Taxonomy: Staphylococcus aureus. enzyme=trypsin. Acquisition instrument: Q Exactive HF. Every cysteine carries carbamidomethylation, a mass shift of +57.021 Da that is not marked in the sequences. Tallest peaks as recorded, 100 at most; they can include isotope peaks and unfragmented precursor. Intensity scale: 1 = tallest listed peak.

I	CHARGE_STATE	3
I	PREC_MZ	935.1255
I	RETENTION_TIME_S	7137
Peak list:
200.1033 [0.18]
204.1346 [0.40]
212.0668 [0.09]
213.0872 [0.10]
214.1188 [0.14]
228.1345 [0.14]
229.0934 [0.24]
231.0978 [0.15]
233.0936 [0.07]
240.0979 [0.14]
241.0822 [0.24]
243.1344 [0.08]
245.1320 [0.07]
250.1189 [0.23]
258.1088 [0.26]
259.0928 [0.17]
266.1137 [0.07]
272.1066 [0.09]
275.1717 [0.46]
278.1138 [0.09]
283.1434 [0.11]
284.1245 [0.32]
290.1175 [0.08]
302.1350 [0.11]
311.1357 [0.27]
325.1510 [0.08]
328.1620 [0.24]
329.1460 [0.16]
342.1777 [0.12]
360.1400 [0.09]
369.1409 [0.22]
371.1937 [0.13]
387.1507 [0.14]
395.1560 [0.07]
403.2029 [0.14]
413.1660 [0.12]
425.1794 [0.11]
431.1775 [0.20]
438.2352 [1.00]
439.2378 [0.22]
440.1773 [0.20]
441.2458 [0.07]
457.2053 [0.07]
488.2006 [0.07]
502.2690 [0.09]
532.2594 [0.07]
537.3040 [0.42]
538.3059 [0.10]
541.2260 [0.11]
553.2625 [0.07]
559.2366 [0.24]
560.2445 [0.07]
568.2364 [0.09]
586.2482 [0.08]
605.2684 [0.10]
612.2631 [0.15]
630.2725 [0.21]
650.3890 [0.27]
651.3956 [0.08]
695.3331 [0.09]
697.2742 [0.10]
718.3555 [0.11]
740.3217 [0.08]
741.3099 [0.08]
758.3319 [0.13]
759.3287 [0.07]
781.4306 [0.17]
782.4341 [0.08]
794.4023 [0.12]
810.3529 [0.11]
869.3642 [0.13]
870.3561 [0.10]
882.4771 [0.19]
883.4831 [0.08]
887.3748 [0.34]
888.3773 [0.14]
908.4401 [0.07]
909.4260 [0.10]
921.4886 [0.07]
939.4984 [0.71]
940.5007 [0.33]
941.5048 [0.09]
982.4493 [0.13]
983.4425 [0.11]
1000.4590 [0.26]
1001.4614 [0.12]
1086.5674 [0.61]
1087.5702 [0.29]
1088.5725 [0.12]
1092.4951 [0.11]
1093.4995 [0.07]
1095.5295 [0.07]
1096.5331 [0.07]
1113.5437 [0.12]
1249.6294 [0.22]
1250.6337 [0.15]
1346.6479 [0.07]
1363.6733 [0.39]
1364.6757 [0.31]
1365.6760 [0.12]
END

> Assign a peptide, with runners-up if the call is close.
ATEEQAQELLNNVNYFGTMLVYAGK - firm

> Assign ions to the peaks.
200.1033 (internal QA) | 204.1346 (y2) | 213.0872 (internal TE-H2O) | 214.1188 (internal NV) | 228.1345 (internal LN) | 229.0934 (internal NN) | 231.0978 (internal TE) | 233.0936 (internal TM) | 240.0979 (internal EQ-H2O) | 241.0822 (internal EE-H2O) | 243.1344 (internal EL) | 245.1320 (internal ML) | 250.1189 (internal NY-CO) | 258.1088 (internal EQ) | 259.0928 (internal EE) | 272.1066 (internal GTM-H2O) | 275.1717 (y3) | 278.1138 (internal NY) | 284.1245 (b3-H2O) | 290.1175 (internal GTM) | 302.1350 (b3) | 311.1357 (internal EQA-H2O) | 328.1620 (internal QAQ) | 329.1460 (internal EQA) | 342.1777 (internal LNN) | 360.1400 (internal TEE) | 369.1409 (internal EEQ-H2O) | 371.1937 (internal QEL) | 387.1507 (internal EEQ) | 403.2029 (internal GTML) | 413.1660 (b4-H2O) | 425.1794 (internal NYF) | 431.1775 (b4) | 438.2352 (y4) | 439.2378 (y4 13C) | 441.2458 (internal LNNV) | 457.2053 (internal EQAQ) | 488.2006 (internal TEEQ) | 537.3040 (y5) | 538.3059 (y5 13C) | 541.2260 (b5-H2O) | 559.2366 (b5) | 560.2445 (b5 13C) | 612.2631 (b6-H2O) | 630.2725 (b6) | 650.3890 (y6) | 651.3956 (y6 13C) | 740.3217 (b7-H2O) | 741.3099 (b7-NH3) | 758.3319 (b7) | 759.3287 (b7 13C) | 781.4306 (y7) | 782.4341 (y7 13C) | 869.3642 (b8-H2O) | 870.3561 (b8-NH3) | 882.4771 (y8) | 883.4831 (y8 13C) | 887.3748 (b8) | 888.3773 (b8 13C) | 921.4886 (y9-H2O) | 939.4984 (y9) | 940.5007 (y9 13C) | 941.5048 (y9 13C2) | 982.4493 (b9-H2O) | 1000.4590 (b9) | 1001.4614 (b9 13C) | 1086.5674 (y10) | 1087.5702 (y10 13C) | 1088.5725 (y10 13C2) | 1095.5295 (b10-H2O) | 1096.5331 (b10-H2O 13C) | 1113.5437 (b10) | 1249.6294 (y11) | 1250.6337 (y11 13C) | 1346.6479 (y12-NH3) | 1363.6733 (y12) | 1364.6757 (y12 13C) | 1365.6760 (y12 13C2)

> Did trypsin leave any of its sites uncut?
None present.

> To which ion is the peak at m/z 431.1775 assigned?
m/z 431.1775 = b4; the first 4 residues (ATEE), charge 1+.